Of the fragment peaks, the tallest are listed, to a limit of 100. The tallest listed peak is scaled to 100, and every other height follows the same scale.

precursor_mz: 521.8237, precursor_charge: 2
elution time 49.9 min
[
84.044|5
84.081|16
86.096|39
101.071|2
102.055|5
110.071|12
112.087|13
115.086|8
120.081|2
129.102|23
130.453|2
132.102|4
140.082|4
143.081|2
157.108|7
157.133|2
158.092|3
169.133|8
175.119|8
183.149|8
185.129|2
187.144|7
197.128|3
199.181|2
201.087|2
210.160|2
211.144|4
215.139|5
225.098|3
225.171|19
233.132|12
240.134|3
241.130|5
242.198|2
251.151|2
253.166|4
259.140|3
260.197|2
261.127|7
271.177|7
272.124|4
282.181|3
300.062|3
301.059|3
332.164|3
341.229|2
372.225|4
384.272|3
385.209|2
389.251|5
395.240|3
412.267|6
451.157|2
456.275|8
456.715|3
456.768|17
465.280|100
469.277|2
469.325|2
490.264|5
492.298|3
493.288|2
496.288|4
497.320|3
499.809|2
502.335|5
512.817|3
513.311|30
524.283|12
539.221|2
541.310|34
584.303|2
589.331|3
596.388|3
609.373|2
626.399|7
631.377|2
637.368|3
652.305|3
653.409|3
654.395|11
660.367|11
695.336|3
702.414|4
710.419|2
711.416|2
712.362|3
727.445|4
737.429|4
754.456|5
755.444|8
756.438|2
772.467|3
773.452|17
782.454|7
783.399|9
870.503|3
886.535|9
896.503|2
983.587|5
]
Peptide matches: {"RLAAEITRL": "firm"}
PTMs: none
Elemental formula: C45H83N15O13
Matched intensity: 39%
Bonds covered: 8 of 8
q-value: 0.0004
From protein: Myosin phosphatase Rho-interacting protein (MPRIP, Q6WCQ1)
Position in protein: 868-876
Taxon: Homo sapiens
Peak annotations:
ion	m/z
y1	132.102
y3	389.251
y4	502.335
y5	631.377
y6	702.414
y7	773.452
y8	886.535
b3	341.229
b4	412.267
b5	541.310
b6	654.395
b7	755.444
b8^2	456.275
y2-NH3	271.177
y3-NH3	372.225
b2-NH3	253.166
b4-NH3	395.240
b5-NH3	524.283
b6-NH3	637.368
b7-H2O	737.429
a2	242.198
a4	384.272
a6	626.399
a7	727.445
prec-H2O^2	512.817
prec-NH3^2	513.311
AAE internal	272.124
LAAE internal	385.209
imm(E-H2O)	84.044
imm(L/I)	86.096
imm(E)	102.055
imm(R-NH3)	112.087
Probable co-eluting peptide: M(ox)LAQDSHLL, 2+, precursor 522.26. Ions: b2 261.127, b3 332.164, y4 469.277, y5 584.303, y6 712.362, y7 783.399

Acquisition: organism=Homo sapiens. Recorded for this sample: run type: fraction series; strain: SK-N-MC expressing HLA-A*02:01; material: cells; health: Ewing sarcoma; treatment: interferon gamma; dose: 100 IU/mL; time: 24 h; extract: HLA class I peptides (bb7.2 immunoprecipitation); fraction: 10. Digestion: none; peptides measured without protease treatment. Which instrument and fragmentation? Orbitrap Fusion and HCD.